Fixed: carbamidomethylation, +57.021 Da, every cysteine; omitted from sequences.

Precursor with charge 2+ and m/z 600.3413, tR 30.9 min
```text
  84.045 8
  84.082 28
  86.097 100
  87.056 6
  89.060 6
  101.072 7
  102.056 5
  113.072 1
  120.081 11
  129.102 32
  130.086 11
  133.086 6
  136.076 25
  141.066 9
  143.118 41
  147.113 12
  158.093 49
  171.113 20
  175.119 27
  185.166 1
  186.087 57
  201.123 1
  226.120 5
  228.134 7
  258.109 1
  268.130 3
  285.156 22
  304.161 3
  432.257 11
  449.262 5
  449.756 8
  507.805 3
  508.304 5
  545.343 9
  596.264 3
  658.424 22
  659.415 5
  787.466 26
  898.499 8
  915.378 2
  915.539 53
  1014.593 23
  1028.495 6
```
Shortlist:
- NAVQELLKER, very high
Molecular formula: C51H90N16O17
From protein: Uncharacterized protein (LMXM_17_0010, E9ARC2)
Location: 222-231
Species: Leishmania mexicana
Precursor neutral mass: 1198.668 Da
Explained peaks:
175.12: y1
304.16: y2
432.26: y3
545.34: y4
658.42: y5
787.47: y6
1014.59: y8
507.81: y8++
186.09: b2
285.16: b3
898.50: y7-NH3
449.26: y7-H2O++
449.76: y7-NH3++
268.13: b3-NH3
87.06: a1
158.09: a2
143.12: int. AV-CO
171.11: int. AV
228.13: int. VQ
258.11: int. QE
84.05: imm(E-H2O)
84.08: imm(K-NH3)
86.10: imm(L/I)
101.07: imm(Q)
102.06: imm(E)

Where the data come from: The sample comes from Leishmania mexicana MHOM/GT/2001/U1103. The sample: run type: fraction series; time: promastigote stage; material: deflagellated cell bodies; extract: detergent-soluble (1% octylglucoside supernatant); fraction: gel slice 3. Digestion: trypsin. The measurements were made on Q Exactive.